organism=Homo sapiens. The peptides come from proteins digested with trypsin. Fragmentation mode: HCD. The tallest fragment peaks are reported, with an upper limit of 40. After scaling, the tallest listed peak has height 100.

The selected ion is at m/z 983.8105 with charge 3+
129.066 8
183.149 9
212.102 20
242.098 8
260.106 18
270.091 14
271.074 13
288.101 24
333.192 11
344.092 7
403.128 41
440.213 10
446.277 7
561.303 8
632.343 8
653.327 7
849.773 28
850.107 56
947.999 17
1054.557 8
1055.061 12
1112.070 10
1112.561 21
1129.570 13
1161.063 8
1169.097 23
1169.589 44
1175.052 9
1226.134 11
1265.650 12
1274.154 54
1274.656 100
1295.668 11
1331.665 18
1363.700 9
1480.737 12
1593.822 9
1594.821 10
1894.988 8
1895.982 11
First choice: (+42.01)-NMDPLNDNVTSLLNASSDKFVADLWK (very strong, 99%)
Modified residues: acetylation on the N-terminus | Intensity explained: 78% | Bond coverage: 13 of 25 | Source protein: Myosin-11 (MYH11, P35749) | Observed mass: 2948.410 Da
What each peak is: a1 = 129.07, a2 = 260.11, b2-H2O = 270.09, b2-NH3 = 271.07, b2 = 288.10, y2 = 333.19, b3 = 403.13, DPLN internal = 440.21, y3 = 446.28, y4 = 561.30, y5 = 632.34, PLNDNV internal = 653.33, y23+++ = 849.77, y23+++ isotope = 850.11, y17++ = 948.00, y19++ = 1054.56, y19++ isotope = 1055.06, y20++ = 1112.07, y21++ = 1169.10, y23-NH3++ = 1265.65, y23++ = 1274.15, y23++ isotope = 1274.66, y11 = 1295.67, y24++ = 1331.67, y13 = 1480.74, y14 = 1593.82, y14 isotope = 1594.82, y17 = 1894.99, y17 isotope = 1895.98